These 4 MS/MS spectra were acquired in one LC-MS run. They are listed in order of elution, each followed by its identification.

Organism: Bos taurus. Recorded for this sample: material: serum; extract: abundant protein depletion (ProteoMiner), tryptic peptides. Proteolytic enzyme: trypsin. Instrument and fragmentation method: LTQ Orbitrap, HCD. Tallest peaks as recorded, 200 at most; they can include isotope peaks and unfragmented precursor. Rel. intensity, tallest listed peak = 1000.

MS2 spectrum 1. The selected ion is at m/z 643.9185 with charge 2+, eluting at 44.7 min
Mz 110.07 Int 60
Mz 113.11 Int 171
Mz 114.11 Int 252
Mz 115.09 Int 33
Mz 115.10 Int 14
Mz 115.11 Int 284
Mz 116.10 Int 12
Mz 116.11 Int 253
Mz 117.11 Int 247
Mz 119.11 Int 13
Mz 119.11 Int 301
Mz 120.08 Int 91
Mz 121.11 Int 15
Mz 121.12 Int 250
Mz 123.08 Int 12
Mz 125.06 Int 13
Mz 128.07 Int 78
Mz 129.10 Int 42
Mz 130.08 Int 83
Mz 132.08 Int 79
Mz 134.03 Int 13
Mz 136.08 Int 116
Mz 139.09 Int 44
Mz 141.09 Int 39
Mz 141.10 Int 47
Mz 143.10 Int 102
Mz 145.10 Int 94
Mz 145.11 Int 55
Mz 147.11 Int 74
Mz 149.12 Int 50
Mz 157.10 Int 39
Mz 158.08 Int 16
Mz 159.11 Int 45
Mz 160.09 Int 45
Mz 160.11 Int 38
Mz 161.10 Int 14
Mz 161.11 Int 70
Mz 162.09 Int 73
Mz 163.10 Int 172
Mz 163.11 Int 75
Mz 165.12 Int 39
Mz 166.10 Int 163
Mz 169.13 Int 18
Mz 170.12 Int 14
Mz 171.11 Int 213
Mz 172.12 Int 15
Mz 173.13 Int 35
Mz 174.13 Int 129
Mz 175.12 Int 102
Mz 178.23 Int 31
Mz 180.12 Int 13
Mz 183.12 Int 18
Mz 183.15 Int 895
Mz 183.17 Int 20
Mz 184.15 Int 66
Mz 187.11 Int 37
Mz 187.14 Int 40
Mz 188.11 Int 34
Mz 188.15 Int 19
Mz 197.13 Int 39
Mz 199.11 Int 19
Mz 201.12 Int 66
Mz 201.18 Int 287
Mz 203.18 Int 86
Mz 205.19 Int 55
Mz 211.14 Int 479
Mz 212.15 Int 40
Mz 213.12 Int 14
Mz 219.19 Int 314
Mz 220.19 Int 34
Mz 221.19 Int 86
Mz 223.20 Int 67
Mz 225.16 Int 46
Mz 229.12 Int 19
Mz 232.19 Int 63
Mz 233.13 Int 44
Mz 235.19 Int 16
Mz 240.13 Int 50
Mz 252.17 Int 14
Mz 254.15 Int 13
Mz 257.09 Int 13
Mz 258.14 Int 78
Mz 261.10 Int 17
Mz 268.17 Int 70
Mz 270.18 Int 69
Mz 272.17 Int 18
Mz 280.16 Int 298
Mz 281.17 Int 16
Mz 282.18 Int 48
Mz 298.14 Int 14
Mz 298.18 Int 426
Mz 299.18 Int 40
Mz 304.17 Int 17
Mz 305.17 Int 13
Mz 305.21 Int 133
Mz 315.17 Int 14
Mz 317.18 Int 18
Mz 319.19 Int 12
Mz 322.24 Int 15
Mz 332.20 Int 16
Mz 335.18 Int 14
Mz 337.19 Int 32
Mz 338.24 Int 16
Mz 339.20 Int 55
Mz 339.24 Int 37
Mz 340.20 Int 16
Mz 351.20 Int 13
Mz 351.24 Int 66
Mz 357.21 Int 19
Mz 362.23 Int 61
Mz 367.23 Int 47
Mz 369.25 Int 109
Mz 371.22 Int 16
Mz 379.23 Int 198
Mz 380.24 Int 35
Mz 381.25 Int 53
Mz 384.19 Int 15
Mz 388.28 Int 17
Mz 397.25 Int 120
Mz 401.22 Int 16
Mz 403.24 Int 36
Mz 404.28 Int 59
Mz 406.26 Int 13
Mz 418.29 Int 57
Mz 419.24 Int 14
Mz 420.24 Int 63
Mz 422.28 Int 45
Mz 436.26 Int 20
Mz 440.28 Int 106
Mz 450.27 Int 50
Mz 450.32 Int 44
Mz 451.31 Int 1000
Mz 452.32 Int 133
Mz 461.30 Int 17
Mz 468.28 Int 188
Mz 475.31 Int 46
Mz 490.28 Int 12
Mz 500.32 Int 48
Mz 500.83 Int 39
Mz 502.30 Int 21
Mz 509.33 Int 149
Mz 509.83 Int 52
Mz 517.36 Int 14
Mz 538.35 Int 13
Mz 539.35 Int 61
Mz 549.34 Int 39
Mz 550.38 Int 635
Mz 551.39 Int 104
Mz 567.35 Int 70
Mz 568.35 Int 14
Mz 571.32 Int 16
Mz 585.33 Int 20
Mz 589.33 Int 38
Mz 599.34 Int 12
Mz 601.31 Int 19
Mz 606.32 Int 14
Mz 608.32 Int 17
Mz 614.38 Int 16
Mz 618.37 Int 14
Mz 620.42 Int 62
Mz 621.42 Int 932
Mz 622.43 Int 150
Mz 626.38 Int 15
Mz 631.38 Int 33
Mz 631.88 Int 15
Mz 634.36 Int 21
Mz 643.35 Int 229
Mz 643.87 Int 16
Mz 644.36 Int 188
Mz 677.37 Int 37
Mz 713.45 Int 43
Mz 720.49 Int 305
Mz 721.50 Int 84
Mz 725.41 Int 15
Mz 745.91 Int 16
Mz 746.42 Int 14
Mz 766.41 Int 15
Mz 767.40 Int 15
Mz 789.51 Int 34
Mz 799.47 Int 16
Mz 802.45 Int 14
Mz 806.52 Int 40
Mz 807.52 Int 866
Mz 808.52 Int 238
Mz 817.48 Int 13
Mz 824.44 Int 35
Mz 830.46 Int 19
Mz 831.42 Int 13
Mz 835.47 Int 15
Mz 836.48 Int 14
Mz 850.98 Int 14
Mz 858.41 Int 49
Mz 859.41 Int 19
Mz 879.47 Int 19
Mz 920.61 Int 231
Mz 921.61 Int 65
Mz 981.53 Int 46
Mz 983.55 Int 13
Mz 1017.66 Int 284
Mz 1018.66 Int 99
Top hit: IGVPLSVAVK[+304.2054]
Reliability: almost certain
Molecular formula: C53[13C]7H107N14[15N]O15; Precursor error: -4.0 ppm; Bond coverage: 8 of 9
Assigned peaks: 113.11 reporter ion, 114.11 reporter ion, 115.11 reporter ion, 116.10 reporter ion, 116.11 reporter ion, 117.11 reporter ion, 119.11 reporter ion, 119.11 reporter ion, 121.11 reporter ion, 121.12 reporter ion, 171.11 b2, 240.13 int(SVA-H2O), 252.17 b3-H2O, 254.15 int(GVP), 258.14 int(SVA), 270.18 b3, 280.16 int(PLS-H2O), 281.17 int(PLS-H2O) iso1, 298.18 int(PLS), 299.18 int(PLS) iso1, 357.21 int(SVAV), 367.23 b4, 371.22 int(LSVA), 397.25 int(VPLS), 451.31 y1, 452.32 y1 iso1, 468.28 int(PLSVA), 500.32 y7-H2O++, 500.83 y7-H2O++ iso1, 509.33 y7++, 509.83 y7++ iso1, 539.35 a6, 549.34 b6-H2O, 550.38 y2, 551.39 y2 iso1, 567.35 b6, 568.35 b6 iso1, 621.42 y3, 622.43 y3 iso1, 720.49 y4, 721.50 y4 iso1, 789.51 y5-H2O, 807.52 y5, 808.52 y5 iso1, 920.61 y6, 921.61 y6 iso1, 1017.66 y7, 1018.66 y7 iso1

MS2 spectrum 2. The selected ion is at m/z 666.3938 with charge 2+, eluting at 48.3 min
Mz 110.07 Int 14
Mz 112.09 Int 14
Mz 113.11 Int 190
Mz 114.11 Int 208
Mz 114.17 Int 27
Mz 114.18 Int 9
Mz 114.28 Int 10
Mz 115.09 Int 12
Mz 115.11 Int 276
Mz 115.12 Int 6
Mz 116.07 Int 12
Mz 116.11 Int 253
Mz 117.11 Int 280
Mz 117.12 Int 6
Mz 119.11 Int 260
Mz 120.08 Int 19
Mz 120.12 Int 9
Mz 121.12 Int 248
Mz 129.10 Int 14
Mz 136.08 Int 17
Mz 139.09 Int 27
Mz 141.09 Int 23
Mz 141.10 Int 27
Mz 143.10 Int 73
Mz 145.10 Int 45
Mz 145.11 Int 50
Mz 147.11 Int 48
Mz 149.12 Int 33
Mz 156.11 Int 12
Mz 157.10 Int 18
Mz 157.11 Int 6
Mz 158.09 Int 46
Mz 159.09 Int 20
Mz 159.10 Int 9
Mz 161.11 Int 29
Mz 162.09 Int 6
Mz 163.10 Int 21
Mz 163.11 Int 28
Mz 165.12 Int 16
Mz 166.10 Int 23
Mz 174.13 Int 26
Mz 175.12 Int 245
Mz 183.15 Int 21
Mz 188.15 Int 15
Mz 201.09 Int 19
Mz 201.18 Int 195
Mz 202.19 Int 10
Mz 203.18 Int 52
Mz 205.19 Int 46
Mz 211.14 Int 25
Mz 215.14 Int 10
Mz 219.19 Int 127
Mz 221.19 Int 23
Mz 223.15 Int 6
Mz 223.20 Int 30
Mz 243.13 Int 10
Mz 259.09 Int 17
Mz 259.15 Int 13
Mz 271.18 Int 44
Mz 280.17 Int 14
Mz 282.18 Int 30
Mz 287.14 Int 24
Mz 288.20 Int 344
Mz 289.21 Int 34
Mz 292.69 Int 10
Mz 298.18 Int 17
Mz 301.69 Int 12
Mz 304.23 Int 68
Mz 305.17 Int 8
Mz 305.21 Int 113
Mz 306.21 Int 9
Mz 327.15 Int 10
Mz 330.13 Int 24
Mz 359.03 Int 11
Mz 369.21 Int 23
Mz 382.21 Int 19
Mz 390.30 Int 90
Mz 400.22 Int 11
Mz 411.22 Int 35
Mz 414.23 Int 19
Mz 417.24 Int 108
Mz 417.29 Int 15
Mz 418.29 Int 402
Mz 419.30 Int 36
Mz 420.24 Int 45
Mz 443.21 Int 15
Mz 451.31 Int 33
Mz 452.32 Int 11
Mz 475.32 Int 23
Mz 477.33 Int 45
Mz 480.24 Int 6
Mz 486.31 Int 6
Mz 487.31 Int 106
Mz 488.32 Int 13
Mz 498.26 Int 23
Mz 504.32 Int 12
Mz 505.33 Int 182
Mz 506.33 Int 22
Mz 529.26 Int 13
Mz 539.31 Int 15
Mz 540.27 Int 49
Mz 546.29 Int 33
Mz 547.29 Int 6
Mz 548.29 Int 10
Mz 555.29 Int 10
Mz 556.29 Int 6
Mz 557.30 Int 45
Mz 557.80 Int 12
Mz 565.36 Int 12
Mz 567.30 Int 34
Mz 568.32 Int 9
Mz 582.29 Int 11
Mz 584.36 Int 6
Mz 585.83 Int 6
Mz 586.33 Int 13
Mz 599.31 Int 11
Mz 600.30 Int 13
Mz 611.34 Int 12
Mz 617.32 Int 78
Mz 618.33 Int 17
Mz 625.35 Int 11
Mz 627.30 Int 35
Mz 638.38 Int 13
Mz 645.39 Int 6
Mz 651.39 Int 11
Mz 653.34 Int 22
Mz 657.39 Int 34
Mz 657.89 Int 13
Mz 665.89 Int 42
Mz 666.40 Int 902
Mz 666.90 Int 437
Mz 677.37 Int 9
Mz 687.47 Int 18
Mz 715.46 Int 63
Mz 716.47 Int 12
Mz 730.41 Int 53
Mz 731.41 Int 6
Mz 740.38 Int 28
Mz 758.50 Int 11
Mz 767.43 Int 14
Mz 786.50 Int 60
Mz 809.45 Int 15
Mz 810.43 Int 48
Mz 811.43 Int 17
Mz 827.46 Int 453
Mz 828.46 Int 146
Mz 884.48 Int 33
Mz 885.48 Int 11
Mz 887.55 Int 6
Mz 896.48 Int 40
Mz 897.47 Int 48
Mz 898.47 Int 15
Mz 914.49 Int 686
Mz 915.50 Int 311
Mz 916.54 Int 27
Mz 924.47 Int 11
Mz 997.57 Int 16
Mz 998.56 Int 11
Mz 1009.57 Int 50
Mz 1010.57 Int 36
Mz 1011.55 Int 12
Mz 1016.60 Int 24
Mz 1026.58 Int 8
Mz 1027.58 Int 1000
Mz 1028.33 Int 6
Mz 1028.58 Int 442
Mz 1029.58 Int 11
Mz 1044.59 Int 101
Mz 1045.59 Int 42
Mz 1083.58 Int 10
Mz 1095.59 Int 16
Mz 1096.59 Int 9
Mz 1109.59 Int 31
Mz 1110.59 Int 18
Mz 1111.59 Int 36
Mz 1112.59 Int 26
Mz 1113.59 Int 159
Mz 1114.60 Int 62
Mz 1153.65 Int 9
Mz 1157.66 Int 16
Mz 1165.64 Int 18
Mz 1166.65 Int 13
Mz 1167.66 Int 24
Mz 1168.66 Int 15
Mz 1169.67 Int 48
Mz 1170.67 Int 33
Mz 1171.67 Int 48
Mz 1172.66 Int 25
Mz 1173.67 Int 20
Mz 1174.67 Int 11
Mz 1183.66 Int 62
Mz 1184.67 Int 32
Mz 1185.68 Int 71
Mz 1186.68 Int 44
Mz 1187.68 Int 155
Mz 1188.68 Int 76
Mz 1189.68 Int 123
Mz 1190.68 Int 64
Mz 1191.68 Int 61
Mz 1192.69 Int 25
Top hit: [+304.2054]-LSPLAQ[+0.9840]ELR
Reliability: almost certain
Molecular formula: C52[13C]7H102N15[15N]O18; Precursor error: -2.5 ppm; Bond coverage: 8 of 8
Assigned peaks: 112.09 imm. R-NH3, 113.11 reporter ion, 114.11 reporter ion, 115.11 reporter ion, 115.12 reporter ion, 116.11 reporter ion, 117.11 reporter ion, 119.11 reporter ion, 120.12 reporter ion, 121.12 reporter ion, 157.11 y1-H2O, 158.09 y1-NH3, 175.12 y1, 183.15 int(PL-CO), 201.09 int(AQ[+0.9840]), 211.14 int(PL), 215.14 int(EL-CO), 243.13 int(EL), 259.09 int(Q[+0.9840]E), 271.18 y2-NH3, 280.17 int(SPL-H2O), 282.18 int(PLA), 288.20 y2, 289.21 y2 iso1, 298.18 int(SPL), 330.13 int(AQ[+0.9840]E), 369.21 int(SPLA), 390.30 a1, 400.22 y3-NH3, 411.22 int(PLAQ[+0.9840]), 414.23 y7++, 417.24 y3, 418.29 b1, 419.30 b1 iso1, 443.21 int(LAQ[+0.9840]E), 477.33 a2, 487.31 b2-H2O, 488.32 b2-H2O iso1, 505.33 b2, 506.33 b2 iso1, 529.26 y4-NH3, 540.27 int(PLAQ[+0.9840]E), 546.29 y4, 547.29 y4 iso1, 584.36 b3-H2O, 599.31 y5-H2O, 600.30 y5-NH3, 617.32 y5, 653.34 int(PLAQ[+0.9840]EL), 657.39 precursor-H2O++, 657.89 precursor-NH3++, 666.40 precursor++, 666.90 precursor++ iso1, 687.47 a4, 715.46 b4, 716.47 b4 iso1, 730.41 y6, 758.50 a5, 786.50 b5, 809.45 y7-H2O, 810.43 y7-NH3, 811.43 y7-NH3 iso1, 827.46 y7, 828.46 y7 iso1, 896.48 y8-H2O, 897.47 y8-NH3, 898.47 y8-NH3 iso1, 914.49 y8, 915.50 y8 iso1, 1016.60 a7, 1026.58 b7-H2O, 1044.59 b7, 1045.59 b7 iso1, 1157.66 b8

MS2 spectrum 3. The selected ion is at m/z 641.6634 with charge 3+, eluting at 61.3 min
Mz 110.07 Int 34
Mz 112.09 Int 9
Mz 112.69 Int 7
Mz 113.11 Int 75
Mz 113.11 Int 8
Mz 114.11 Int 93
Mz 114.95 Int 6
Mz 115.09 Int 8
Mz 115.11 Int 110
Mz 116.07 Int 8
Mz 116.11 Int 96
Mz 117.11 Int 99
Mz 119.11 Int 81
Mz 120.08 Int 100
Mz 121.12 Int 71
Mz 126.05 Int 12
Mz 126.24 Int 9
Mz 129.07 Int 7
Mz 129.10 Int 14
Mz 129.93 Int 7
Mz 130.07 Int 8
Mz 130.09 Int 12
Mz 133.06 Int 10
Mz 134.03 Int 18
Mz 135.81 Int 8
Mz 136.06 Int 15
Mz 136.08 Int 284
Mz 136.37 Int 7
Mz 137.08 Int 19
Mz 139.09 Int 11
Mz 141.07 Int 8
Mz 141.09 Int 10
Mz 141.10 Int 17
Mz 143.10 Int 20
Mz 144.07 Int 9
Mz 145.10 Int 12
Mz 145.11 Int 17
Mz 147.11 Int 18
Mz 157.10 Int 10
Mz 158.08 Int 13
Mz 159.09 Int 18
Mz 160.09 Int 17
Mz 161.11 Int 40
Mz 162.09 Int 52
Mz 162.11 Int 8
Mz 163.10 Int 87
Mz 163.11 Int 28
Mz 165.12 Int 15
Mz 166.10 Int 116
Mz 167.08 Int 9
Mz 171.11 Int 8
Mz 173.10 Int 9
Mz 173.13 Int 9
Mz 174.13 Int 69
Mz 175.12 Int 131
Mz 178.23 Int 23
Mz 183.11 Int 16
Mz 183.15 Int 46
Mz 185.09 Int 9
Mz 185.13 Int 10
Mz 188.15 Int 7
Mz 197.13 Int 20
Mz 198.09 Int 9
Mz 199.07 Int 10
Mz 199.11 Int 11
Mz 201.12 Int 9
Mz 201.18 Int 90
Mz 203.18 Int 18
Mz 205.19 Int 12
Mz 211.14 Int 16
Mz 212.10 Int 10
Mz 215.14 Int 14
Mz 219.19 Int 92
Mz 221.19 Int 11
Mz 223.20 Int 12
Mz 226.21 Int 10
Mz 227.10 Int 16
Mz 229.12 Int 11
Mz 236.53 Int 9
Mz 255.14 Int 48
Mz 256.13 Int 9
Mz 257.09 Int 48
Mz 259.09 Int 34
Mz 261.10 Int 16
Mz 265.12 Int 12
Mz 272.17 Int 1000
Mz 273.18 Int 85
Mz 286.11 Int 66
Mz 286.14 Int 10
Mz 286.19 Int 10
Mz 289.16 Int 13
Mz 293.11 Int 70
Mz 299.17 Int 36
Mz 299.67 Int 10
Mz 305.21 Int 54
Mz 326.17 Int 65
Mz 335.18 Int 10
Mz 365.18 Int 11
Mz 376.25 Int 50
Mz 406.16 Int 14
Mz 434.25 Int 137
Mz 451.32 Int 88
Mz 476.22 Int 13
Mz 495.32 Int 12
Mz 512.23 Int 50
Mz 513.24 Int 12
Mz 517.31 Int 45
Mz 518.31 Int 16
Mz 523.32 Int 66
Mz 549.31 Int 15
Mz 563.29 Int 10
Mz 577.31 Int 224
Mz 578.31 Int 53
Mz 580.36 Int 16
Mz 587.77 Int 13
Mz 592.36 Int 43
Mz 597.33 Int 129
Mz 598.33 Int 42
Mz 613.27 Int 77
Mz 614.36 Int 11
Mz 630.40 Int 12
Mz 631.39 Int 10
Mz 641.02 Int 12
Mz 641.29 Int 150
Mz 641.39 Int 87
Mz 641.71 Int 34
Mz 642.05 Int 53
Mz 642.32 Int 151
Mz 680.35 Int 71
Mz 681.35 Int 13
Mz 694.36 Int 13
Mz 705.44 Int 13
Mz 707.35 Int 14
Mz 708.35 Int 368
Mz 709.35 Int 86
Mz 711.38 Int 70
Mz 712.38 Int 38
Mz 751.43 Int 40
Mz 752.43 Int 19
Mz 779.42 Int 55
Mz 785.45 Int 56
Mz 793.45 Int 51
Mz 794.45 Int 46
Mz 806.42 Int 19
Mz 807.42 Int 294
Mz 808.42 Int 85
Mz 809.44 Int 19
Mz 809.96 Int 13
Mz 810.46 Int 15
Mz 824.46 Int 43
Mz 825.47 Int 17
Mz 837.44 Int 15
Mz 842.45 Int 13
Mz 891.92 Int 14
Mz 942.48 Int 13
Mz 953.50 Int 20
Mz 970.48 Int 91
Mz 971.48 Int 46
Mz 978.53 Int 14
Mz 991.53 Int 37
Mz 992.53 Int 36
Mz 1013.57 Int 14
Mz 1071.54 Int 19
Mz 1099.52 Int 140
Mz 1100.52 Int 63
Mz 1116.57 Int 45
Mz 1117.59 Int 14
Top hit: [+304.2054]-EE[+14.0157]MVYELNPLDPR
Reliability: highly likely
Molecular formula: C78[13C]7H135N20[15N]O27S; Precursor error: -4.1 ppm; Bond coverage: 10 of 12
Assigned peaks: 112.09 imm. R-NH3, 113.11 reporter ion, 113.11 reporter ion, 114.11 reporter ion, 115.11 reporter ion, 116.11 reporter ion, 117.11 reporter ion, 119.11 reporter ion, 121.12 reporter ion, 136.08 imm. Y, 137.08 imm. Y iso1, 175.12 y1, 183.15 int(PL-CO), 211.14 int(PL), 212.10 int(NP), 255.14 y2-NH3, 265.12 int(YE-CO), 272.17 y2, 273.18 y2 iso1, 293.11 int(YE), 299.17 y5++, 299.67 y5++ iso1, 326.17 int(PLD), 434.25 b1, 549.31 a2, 577.31 b2, 578.31 b2 iso1, 597.33 y5, 598.33 y5 iso1, 680.35 a3, 681.35 a3 iso1, 694.36 y6-NH3, 708.35 b3, 709.35 b3 iso1, 711.38 y6, 779.42 a4, 807.42 b4, 808.42 b4 iso1, 824.46 y7, 825.47 y7 iso1, 942.48 a5, 953.50 y8, 970.48 b5, 971.48 b5 iso1, 1071.54 a6, 1099.52 b6, 1100.52 b6 iso1, 1116.57 y9

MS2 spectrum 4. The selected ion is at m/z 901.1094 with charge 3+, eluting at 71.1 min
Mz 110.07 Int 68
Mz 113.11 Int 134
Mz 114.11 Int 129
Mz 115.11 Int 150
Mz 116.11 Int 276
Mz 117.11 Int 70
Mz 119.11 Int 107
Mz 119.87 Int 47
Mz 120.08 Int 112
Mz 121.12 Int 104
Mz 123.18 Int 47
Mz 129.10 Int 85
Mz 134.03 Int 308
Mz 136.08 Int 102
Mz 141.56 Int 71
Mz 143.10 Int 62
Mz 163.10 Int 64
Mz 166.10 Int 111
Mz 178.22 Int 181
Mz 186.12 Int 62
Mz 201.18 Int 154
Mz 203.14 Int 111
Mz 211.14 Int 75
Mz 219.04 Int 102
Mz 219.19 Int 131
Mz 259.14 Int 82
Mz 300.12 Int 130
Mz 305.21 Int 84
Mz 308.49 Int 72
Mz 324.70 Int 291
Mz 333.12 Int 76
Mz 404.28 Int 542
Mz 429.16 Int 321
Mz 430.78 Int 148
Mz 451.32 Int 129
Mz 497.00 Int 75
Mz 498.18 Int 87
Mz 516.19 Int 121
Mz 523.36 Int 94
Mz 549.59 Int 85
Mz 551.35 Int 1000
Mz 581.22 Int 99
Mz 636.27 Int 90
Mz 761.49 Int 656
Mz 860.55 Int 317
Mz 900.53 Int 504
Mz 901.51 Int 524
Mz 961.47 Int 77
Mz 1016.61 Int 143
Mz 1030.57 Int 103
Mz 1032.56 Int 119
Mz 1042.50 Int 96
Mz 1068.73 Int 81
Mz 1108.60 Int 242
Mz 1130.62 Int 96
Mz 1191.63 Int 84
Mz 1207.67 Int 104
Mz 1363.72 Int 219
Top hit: [+304.2054]-VFPLVSC[+58.0055]VSSPSDESTVALGC[+58.0055]LA
Reliability: highly likely
Assigned peaks: 113.11 reporter ion, 114.11 reporter ion, 115.11 reporter ion, 116.11 reporter ion, 117.11 reporter ion, 119.11 reporter ion, 121.12 reporter ion, 203.14 y2, 211.14 int(PL), 219.04 int(GC[+58.0055]), 300.12 int(PSD), 305.21 cleaved tag, 404.28 b1, 429.16 int(PSDE), 523.36 a2, 551.35 b2, 761.49 b4, 860.55 b5, 1108.60 b7, 1207.67 b8, 1363.72 b10-H2O